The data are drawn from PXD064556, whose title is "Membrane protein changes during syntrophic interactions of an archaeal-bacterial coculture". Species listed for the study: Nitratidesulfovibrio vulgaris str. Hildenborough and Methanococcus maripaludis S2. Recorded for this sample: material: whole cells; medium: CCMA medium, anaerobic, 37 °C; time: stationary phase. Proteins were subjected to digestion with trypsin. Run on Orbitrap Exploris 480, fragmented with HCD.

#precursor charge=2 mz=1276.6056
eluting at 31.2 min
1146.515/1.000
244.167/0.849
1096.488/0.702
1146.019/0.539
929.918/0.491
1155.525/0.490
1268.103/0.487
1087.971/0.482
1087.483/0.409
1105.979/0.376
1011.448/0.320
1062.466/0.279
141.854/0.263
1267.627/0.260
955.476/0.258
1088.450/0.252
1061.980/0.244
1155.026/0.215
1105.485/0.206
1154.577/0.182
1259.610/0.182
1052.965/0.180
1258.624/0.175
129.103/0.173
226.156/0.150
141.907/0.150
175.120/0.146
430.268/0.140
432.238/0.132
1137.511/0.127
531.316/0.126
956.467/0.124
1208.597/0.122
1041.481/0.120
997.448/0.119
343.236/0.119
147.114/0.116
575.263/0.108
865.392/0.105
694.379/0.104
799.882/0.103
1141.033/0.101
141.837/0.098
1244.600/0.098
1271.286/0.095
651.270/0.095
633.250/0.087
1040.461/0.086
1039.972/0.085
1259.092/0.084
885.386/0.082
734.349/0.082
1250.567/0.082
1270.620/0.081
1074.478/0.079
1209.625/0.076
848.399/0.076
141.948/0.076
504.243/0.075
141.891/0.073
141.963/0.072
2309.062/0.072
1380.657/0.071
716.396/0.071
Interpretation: SMGPFMPHRLPESMMEYTSVPK
Estimated confidence: almost certain, 99%
Elemental formula: C112H174N28O32S4 | Precursor mass error: +9.2 ppm | Bonds covered: 14 of 21 | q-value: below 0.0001 | Protein's organism: Methanococcus maripaludis | Observed mass: 2551.197 Da | Order taken from the database: S1-M6, P7-H8, P11-E12
Assignments: b(20)-NH3++ 1146.515 | y(2) 244.167 | b(19)-H2O++ 1096.488 | b(20)-H2O++ 1146.019 | b(16)++ 929.918 | y(10)-NH3 1155.525 | prec-NH3++ 1268.103 | b(19)++ isotope 1105.979 | b(17)++ 1011.448 | b(18)++ 1061.980 | b(20)++ 1155.026 | b(19)++ 1105.485 | b(10) 1154.577 | b(18)-H2O++ 1052.965 | y(1)-H2O 129.103 | y(2)-H2O 226.156 | y(4) 430.268 | y(5) 531.316 | b(9) 1041.481 | y(3) 343.236 | y(1) 147.114 | b(15)++ 865.392 | y(6) 694.379 | b(14)++ 799.882 | b(6) 651.270 | b(6)-H2O 633.250 | b(8) 885.386 | b(13)++ 734.349 | b(20) 2309.062 | b(12) 1380.657